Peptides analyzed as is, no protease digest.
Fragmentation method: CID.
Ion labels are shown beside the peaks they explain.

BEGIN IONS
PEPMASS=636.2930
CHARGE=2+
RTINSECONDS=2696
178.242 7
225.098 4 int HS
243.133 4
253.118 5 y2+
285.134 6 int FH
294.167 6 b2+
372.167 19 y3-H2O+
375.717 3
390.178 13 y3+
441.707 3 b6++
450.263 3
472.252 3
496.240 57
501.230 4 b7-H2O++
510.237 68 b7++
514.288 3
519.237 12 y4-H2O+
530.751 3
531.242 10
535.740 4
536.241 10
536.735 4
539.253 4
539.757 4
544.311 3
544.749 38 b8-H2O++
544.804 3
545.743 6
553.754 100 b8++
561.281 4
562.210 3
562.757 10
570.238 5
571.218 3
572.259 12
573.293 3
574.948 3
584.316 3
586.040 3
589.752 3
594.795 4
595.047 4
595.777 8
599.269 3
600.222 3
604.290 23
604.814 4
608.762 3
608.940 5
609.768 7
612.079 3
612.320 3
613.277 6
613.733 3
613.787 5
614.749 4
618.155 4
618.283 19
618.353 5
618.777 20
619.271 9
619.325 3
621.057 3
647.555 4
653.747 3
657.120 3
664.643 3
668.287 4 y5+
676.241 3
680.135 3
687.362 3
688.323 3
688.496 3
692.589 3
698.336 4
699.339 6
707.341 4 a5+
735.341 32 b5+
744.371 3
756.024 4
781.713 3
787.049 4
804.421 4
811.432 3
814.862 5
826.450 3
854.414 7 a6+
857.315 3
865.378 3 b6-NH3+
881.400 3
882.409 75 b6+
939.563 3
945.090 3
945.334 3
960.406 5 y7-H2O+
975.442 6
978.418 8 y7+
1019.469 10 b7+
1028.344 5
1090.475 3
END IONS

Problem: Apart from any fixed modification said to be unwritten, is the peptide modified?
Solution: No, none to report.

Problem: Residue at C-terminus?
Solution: F, that is, phenylalanine.

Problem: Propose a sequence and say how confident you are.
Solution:
#1 HRFYMFHSF (99%)

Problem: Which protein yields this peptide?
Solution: Cyclin-K (CCNK, O75909), residues 79 to 87.

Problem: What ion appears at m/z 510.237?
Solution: m/z 510.237 is labelled b7++, which refers to the first 7 residues (HRFYMFH), charge 2+.